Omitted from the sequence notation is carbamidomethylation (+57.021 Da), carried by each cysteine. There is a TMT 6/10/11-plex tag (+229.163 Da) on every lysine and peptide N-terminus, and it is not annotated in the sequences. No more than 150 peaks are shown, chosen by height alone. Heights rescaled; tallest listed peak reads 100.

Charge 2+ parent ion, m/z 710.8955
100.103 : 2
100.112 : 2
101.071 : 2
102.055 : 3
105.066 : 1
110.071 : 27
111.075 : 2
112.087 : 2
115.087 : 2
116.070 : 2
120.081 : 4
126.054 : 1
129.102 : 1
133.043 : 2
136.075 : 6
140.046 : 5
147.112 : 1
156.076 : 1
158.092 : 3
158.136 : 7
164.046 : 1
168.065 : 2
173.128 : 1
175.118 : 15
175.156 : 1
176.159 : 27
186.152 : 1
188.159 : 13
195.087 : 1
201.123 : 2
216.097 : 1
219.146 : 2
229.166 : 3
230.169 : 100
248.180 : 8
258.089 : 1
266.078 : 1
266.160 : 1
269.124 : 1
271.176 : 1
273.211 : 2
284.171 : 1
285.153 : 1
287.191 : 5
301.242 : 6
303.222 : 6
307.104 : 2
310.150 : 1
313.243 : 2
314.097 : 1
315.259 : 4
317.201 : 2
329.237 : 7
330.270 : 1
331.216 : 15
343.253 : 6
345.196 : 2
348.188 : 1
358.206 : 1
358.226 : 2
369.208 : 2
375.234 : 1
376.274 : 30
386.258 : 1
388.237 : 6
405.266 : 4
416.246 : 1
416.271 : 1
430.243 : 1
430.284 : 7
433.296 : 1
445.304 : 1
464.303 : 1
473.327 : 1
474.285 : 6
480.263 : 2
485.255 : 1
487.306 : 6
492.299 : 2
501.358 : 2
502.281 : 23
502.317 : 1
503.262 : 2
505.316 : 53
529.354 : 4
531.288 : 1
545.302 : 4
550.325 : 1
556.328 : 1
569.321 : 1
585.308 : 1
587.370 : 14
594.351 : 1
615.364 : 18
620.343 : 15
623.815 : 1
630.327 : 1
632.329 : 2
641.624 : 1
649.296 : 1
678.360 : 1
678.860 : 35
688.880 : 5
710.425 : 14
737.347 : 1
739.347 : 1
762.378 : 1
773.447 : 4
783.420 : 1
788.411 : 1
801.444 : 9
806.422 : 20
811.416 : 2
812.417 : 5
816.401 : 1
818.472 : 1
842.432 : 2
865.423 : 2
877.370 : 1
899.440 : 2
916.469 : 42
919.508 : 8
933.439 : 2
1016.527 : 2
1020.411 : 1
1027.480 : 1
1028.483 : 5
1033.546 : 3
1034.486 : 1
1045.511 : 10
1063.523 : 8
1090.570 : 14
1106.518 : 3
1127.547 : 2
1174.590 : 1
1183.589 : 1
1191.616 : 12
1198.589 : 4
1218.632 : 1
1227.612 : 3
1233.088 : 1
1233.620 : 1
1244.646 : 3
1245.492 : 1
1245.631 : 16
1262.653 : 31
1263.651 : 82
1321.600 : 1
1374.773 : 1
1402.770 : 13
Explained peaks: immonium E 102.055, tag ion 230.169, internal-GNL 285.153, a1+ 303.222, b1+ 331.216, y1+ 376.274, b2+ 388.237, a3+ 474.285, b3-NH3+ 485.255, y2-H2O+ 487.306, b3+ 502.281, y2+ 505.316, a4+ 587.370, b4+ 615.364, y3+ 620.343, a5+ 773.447, y4-H2O+ 788.411, b5+ 801.444, y4+ 806.422, b6-NH3+ 899.440, b6+ 916.469, y5+ 919.508, y6-NH3+ 1016.527, b7-NH3+ 1028.483, y6+ 1033.546, b7+ 1045.511, y7+ 1090.570
Proposed peptides:
  TGNLWDEK, probability 0.99
Molecular formula: C58[13C]8H103N13[15N]2O19
Mass error: +0.1 ppm
Matched intensity: 45%
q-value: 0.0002
Organism: Nematostella vectensis

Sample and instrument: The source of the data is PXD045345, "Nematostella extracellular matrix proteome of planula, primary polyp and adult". Origin (species): Nematostella vectensis. Recorded for this sample: material: decellularized mesoglea (extracellular matrix). Protease for the digest: trypsin. The experiment used Q Exactive as its mass spectrometer.